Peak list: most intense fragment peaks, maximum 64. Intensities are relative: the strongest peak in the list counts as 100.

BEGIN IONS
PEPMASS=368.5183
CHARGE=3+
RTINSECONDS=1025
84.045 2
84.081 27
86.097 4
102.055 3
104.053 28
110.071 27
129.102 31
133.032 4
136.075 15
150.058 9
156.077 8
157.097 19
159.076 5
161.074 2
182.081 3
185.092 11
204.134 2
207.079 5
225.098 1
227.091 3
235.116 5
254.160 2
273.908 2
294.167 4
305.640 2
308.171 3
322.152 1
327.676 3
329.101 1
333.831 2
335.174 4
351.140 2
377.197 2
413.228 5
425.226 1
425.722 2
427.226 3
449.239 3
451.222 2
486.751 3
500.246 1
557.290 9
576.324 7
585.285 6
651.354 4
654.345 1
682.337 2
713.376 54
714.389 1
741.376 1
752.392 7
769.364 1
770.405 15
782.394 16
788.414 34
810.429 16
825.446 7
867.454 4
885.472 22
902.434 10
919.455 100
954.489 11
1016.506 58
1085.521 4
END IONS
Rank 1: SPHRQYKGM
Probability correct: 98%
PTMs: none; Formula: C47H74N16O13S; Mass error: -1.0 ppm; Bond coverage: 6 of 8; Taxon: Homo sapiens; Order not shown by the fragments: R4-Y6
Assigned peaks:
84.045: Imm-Q-17
84.081: Imm-K-17
104.053: Imm-M
110.071: Imm-H
136.075: Imm-Y
150.058: y1
157.097: a2
185.092: b2
207.079: y2
235.116: internal PH
294.167: internal HR
322.152: b3
335.174: y3
449.239: b7^2
500.246: y8-17^2
576.324: internal RQYK
585.285: internal HRQY
682.337: internal PHRQY
741.376: a6
769.364: b6
782.394: y6
902.434: y7-17
919.455: y7
954.489: b8
1016.506: y8

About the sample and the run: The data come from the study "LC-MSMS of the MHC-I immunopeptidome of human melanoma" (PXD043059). The sample material stems from Homo sapiens. Was there a digestion step? No, the peptides were measured without protease treatment. Acquisition instrument: orbitrap.